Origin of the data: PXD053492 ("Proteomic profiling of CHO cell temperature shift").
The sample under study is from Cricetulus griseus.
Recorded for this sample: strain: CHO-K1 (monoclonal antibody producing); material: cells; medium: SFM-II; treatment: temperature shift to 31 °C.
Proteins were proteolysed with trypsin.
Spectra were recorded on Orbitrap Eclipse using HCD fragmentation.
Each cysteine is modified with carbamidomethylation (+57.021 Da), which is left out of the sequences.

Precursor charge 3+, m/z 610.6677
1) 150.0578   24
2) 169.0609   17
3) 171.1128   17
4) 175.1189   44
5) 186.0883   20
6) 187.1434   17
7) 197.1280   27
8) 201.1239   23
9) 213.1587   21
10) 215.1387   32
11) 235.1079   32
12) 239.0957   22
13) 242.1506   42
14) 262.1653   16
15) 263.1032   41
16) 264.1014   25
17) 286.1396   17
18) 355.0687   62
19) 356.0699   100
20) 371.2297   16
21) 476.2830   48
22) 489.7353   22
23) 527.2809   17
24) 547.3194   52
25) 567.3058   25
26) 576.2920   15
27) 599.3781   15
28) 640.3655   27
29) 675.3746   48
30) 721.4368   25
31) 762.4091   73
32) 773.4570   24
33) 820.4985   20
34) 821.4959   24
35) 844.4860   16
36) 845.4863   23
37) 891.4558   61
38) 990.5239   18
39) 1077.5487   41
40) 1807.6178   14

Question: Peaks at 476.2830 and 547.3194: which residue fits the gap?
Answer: A residue mass of 71.0371, that of alanine (A), matches the observed gap of 71.0364.

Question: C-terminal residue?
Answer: Arginine (R)

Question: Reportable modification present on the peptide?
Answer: The answer is no.

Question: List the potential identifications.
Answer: AAVLDGILSVESQASTIR, confident, 99%

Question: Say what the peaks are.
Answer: 175.1189 is y1, 242.1506 is b3, 286.1396 is LDG internal, 371.2297 is GILS internal, 476.2830 is y4, 527.2809 is b6, 547.3194 is y5, 640.3655 is b7, 675.3746 is y6, 762.4091 is y7, 891.4558 is y8, 990.5239 is y9, 1077.5487 is y10